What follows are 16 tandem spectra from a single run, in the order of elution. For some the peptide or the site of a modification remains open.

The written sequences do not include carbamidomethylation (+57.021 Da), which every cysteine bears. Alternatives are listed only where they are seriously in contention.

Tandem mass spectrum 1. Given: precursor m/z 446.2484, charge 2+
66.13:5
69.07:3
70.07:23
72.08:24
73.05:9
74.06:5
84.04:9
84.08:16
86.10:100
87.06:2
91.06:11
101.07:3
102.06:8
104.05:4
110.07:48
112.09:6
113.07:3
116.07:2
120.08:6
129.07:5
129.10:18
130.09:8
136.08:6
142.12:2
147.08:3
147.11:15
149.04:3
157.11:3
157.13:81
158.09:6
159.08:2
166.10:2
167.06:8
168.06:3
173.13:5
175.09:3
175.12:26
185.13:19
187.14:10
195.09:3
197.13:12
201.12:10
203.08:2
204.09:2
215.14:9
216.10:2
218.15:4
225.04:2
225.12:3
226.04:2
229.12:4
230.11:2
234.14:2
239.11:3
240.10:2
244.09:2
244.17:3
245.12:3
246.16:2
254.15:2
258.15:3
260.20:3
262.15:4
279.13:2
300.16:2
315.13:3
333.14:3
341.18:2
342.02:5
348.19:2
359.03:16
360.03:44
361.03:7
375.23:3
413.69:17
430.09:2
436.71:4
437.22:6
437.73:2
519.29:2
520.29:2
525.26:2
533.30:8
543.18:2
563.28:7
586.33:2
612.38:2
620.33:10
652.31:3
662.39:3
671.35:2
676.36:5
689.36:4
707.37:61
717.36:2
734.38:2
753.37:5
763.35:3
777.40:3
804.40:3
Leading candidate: unidentified
Observed mass: 890.482 Da

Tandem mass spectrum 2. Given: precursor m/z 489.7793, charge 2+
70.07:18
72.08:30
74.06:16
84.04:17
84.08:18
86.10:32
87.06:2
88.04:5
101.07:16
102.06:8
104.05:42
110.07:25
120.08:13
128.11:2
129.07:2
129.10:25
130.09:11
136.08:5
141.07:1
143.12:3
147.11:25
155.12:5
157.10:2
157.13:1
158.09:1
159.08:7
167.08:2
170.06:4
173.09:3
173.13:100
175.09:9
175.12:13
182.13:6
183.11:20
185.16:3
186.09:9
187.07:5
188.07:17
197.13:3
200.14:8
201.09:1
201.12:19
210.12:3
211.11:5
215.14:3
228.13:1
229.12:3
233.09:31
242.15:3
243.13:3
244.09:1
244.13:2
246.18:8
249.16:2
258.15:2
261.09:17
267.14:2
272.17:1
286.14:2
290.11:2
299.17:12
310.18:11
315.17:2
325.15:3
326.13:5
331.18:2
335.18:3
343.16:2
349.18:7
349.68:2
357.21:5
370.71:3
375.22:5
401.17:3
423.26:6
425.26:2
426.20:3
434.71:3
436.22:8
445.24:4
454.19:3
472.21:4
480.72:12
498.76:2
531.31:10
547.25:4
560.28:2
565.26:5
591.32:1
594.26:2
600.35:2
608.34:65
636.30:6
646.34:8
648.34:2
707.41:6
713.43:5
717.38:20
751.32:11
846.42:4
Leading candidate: no reliable match
Observed mass: 977.544 Da

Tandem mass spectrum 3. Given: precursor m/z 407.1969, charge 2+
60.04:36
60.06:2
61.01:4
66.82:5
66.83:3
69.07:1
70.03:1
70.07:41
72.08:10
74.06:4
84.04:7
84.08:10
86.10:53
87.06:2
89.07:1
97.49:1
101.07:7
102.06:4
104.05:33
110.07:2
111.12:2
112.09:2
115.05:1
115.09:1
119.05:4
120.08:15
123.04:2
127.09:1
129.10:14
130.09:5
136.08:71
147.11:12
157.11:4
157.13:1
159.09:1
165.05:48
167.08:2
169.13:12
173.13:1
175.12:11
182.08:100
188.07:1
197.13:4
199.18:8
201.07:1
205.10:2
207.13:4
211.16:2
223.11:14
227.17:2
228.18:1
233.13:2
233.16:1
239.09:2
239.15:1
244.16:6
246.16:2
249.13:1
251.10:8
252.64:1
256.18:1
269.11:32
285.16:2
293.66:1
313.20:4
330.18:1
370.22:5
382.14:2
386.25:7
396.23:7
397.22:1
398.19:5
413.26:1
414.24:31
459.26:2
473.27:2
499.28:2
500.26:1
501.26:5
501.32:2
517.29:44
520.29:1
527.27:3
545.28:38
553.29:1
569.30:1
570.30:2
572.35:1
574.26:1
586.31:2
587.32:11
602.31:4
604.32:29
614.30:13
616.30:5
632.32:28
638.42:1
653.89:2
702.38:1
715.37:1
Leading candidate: no confident match
Observed mass: 812.379 Da

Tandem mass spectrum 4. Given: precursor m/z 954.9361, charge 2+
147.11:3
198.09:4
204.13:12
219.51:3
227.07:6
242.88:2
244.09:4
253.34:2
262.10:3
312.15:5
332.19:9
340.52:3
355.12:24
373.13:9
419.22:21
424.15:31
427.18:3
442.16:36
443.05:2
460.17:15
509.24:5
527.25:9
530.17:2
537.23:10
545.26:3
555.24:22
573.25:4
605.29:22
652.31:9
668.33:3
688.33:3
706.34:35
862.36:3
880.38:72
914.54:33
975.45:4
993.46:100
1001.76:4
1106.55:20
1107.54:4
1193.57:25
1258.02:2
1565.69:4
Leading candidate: unidentified
Observed mass: 1907.858 Da

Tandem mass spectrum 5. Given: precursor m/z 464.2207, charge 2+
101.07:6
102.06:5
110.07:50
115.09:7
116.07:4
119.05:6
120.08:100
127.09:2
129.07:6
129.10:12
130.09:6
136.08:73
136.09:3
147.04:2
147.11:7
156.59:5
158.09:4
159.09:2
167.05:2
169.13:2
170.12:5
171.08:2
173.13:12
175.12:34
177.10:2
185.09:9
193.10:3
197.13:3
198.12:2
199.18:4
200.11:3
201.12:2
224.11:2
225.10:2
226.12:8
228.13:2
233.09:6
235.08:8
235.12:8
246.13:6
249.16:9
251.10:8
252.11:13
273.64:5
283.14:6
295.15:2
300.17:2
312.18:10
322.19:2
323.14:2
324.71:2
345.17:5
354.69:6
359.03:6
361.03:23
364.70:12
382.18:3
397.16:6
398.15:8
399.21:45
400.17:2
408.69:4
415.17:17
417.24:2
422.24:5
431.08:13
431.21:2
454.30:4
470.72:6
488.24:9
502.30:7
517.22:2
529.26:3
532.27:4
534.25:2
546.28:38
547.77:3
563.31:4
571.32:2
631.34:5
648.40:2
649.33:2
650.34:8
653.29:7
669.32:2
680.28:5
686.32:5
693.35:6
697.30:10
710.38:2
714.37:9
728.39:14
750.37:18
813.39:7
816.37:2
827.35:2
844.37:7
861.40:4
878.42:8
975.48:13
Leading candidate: not identified
Observed mass: 926.427 Da

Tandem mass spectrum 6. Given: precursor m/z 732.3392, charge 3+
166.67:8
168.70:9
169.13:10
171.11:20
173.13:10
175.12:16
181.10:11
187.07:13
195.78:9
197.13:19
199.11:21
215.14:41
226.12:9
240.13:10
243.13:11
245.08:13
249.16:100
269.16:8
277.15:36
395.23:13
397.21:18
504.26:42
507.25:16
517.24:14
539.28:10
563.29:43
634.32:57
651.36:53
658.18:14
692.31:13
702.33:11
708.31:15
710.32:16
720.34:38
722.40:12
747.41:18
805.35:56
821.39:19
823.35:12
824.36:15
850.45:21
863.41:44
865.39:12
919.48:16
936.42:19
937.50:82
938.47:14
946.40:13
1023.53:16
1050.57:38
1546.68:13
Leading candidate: no confident match
Observed mass: 2193.996 Da

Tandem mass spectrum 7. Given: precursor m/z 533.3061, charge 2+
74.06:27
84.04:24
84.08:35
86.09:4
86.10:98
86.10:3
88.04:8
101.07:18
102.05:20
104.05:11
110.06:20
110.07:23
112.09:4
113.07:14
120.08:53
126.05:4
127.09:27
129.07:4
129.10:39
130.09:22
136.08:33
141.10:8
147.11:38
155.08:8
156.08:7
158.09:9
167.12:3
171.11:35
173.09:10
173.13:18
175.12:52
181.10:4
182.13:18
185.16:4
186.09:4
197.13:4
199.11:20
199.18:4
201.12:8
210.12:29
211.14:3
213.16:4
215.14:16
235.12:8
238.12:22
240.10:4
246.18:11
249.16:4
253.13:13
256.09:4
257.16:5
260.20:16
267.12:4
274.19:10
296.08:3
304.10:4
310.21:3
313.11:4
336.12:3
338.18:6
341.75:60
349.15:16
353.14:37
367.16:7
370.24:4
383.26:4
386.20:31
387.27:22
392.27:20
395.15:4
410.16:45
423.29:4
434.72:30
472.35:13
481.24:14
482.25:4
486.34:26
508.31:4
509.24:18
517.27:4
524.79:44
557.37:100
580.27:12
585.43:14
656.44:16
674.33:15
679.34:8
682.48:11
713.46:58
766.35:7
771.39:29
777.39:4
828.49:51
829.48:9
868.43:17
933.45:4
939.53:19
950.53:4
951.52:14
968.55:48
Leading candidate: no peptide assigned
Observed mass: 1064.598 Da

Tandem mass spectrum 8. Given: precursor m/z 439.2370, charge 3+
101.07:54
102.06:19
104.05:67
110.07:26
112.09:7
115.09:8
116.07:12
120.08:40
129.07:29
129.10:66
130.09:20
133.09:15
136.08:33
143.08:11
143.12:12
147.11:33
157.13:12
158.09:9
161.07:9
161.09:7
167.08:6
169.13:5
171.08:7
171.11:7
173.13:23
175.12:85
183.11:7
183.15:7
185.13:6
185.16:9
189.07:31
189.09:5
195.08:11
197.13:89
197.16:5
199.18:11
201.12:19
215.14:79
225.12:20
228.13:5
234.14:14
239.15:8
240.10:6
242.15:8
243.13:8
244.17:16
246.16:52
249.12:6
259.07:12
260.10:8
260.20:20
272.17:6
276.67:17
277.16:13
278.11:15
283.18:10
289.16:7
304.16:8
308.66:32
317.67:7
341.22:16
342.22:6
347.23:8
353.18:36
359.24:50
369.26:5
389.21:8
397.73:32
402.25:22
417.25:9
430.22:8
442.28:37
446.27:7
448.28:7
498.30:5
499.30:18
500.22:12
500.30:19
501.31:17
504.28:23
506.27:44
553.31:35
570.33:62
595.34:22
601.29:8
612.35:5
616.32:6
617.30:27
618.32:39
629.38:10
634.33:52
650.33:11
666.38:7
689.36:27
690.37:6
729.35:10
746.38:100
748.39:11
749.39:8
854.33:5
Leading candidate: none found
Observed mass: 1314.689 Da

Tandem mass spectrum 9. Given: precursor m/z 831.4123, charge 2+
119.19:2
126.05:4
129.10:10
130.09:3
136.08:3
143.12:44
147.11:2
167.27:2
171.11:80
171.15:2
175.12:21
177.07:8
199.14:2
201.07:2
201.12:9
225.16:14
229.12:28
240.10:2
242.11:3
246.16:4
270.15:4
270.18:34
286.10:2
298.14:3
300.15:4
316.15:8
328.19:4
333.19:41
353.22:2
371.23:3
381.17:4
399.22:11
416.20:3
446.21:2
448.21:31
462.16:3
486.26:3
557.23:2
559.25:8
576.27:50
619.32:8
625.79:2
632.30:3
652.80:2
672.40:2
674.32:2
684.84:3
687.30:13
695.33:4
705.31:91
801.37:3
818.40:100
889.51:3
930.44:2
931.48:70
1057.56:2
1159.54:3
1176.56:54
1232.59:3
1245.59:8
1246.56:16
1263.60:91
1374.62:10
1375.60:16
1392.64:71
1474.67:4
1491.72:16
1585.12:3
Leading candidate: GIVEQEIQEM[+15.9949]VSQR - 45%
Observed mass: 1660.810 Da
Explained peaks: 175.12 -> y(1) | 1263.60 -> y(10) | 632.30 -> y(10)++ | 1392.64 -> y(11) | 1491.72 -> y(12) | 171.11 -> b(2) | 270.18 -> b(3) | 399.22 -> b(4) | 1245.59 -> y(10)-H2O | 1246.56 -> y(10)-NH3 | 1374.62 -> y(11)-H2O | 1375.60 -> y(11)-NH3 | 1474.67 -> y(12)-NH3 | 143.12 -> a(2) | 371.23 -> a(4)

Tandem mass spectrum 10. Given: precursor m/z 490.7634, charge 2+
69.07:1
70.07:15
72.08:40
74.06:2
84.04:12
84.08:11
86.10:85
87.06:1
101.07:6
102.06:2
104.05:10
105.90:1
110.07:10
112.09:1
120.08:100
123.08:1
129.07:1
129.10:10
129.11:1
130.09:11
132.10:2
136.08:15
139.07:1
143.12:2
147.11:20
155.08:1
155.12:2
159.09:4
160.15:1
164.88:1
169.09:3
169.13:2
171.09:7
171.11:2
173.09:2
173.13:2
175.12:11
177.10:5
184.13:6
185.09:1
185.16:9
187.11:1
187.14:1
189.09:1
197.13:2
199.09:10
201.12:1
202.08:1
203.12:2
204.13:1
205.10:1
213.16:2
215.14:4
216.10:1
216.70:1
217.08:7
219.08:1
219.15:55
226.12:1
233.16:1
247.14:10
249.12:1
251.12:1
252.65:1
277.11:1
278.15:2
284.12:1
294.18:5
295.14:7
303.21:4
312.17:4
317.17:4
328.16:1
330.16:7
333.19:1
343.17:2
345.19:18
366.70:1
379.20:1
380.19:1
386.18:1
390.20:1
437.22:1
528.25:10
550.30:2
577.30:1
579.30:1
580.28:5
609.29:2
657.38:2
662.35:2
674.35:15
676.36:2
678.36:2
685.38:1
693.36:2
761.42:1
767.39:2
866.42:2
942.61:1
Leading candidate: unassigned
Observed mass: 979.512 Da
Part of the spectrum fits: ELHGIQVLNSTMK/3 at m/z 490.60, with 147.11 -> y(1) | 278.15 -> y(2) | 379.20 -> y(3) | 380.19 -> b(3) | 437.22 -> b(4) | 550.30 -> b(5) | 580.28 -> y(5) | 678.36 -> b(6) | 693.36 -> y(6)

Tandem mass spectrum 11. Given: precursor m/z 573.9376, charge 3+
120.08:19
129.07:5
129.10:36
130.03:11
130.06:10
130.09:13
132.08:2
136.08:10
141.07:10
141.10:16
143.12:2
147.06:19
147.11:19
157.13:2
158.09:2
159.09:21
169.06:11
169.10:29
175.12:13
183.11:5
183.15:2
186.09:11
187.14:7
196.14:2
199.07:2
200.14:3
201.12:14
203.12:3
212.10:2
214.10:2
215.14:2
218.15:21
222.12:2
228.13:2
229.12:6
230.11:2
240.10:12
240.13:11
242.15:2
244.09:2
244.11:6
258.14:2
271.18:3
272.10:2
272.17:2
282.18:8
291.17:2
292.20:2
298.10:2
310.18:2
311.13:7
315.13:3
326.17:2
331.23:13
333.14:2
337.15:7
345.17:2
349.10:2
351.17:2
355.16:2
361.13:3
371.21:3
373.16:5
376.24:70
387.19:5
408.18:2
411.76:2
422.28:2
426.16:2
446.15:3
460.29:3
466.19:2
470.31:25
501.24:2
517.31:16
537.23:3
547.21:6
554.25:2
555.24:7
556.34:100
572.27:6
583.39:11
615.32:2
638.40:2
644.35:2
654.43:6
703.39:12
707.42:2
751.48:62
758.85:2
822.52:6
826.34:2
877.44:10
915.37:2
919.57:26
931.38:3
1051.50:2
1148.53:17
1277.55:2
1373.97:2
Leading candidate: unknown
Observed mass: 1718.791 Da

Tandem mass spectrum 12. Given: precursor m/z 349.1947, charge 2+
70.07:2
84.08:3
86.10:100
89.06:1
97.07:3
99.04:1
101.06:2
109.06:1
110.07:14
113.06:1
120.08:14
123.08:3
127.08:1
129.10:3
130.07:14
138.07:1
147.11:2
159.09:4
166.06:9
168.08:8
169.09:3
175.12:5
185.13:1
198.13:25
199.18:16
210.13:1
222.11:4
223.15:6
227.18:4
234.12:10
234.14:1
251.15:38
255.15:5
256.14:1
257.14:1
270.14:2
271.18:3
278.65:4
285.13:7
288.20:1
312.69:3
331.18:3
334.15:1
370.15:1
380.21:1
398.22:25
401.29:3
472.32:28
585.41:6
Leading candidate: no peptide assigned
Observed mass: 696.375 Da

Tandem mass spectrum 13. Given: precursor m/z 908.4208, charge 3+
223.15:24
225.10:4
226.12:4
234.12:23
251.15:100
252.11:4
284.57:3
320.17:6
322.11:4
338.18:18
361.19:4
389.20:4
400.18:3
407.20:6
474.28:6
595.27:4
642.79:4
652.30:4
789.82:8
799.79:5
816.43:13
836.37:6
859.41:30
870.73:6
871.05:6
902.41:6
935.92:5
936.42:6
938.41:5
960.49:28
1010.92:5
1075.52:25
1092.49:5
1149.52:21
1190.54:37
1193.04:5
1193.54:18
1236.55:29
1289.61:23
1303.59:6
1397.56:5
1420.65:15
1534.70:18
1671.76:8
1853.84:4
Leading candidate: no peptide assigned
Observed mass: 2722.241 Da

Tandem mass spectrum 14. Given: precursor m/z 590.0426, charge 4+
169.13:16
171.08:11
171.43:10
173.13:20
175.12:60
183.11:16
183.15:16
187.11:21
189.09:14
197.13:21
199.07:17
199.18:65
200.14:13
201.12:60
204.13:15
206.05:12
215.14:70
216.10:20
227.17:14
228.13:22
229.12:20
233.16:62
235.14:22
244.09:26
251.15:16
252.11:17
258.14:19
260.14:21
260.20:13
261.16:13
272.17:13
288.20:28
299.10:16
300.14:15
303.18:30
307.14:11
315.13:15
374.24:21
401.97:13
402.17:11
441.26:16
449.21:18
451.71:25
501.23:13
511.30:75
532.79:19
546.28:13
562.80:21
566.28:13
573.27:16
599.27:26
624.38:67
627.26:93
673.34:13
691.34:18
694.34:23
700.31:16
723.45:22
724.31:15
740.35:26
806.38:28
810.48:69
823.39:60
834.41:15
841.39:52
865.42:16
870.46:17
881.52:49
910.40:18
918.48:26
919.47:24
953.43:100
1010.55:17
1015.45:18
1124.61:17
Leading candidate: no confident match
Observed mass: 2356.141 Da

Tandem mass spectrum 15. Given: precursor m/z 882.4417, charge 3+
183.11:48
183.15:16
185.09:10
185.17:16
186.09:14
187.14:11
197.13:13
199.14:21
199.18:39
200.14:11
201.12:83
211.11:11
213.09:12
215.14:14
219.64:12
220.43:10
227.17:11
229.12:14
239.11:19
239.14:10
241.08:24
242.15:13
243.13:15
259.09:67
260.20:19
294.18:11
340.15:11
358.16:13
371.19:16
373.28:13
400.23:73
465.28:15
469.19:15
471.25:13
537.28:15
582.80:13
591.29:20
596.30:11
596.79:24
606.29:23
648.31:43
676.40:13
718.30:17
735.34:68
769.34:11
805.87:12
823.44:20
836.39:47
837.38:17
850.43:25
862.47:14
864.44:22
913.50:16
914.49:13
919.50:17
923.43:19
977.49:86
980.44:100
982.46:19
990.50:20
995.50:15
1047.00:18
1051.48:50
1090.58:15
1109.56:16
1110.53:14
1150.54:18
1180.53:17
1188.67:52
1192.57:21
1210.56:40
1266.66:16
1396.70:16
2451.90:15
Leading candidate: unassigned
Observed mass: 2644.303 Da

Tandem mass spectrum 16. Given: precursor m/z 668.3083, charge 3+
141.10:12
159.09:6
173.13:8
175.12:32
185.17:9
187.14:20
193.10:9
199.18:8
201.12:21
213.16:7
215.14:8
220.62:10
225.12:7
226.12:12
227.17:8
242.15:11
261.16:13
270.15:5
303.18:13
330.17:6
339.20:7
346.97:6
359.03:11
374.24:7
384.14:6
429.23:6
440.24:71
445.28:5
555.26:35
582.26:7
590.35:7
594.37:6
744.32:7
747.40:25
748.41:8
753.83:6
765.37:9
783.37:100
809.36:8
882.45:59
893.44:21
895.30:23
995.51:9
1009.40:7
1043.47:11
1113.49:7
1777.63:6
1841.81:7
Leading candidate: no reliable match
Observed mass: 2001.903 Da

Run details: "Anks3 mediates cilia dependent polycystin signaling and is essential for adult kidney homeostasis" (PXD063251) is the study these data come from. Organism(s): Mus musculus. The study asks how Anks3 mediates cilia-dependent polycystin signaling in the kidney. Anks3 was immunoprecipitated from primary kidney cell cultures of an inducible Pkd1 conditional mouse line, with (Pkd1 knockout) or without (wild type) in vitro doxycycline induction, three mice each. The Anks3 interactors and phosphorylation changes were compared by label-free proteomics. Sample details: strain: Pkd1 flox/flox; Pax8rtTA; TetOCre; material: primary kidney cell culture; extract: anti-Anks3 immunoprecipitate, 75 kDa gel band. The protein sample was treated with trypsin for digestion. For these measurements the instrument was Q Exactive Plus.